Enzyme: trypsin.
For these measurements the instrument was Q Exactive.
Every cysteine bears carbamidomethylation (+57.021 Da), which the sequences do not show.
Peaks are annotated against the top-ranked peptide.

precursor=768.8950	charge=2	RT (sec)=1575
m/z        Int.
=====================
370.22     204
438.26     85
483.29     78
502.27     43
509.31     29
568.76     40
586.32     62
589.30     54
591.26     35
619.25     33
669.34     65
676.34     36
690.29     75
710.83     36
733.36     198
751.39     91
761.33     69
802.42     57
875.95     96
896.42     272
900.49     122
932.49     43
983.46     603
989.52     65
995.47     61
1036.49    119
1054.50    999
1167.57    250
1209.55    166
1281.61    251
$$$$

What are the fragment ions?
370.22 (b4), 483.29 (b5), 502.27 (y4), 589.30 (y5), 676.34 (y6), 733.36 (y7), 896.42 (y8), 983.46 (y9), 1036.49 (y10-H2O), 1054.50 (y10), 1167.57 (y11), 1281.61 (y12)

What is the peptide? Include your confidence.
AALNLASYGSSHAFK 99%

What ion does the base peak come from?
The ion at m/z 1054.50 is y10, corresponding to the last 10 residues (ASYGSSHAFK), charge 1+.

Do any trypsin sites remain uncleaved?
Missed cleavages: none.